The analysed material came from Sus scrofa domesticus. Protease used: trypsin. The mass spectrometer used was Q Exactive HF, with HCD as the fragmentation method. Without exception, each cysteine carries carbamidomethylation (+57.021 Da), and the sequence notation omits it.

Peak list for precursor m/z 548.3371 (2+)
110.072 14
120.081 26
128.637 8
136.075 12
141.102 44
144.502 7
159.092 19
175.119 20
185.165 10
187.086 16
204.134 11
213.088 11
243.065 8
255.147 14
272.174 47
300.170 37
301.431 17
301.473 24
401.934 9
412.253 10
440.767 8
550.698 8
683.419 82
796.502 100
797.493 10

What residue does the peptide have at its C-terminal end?
R = arginine.

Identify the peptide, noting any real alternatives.
LWIGLQLPR, 0.99

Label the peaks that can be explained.
159.092 (Imm-W); 175.119 (y1); 255.147 (y2-NH3); 272.174 (y2); 300.170 (b2); 412.253 (IGLQ internal); 683.419 (y6); 796.502 (y7)

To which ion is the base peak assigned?
mz=796.502; ion=y7; description=the last 7 residues (IGLQLPR), charge 1+

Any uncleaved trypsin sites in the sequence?
None.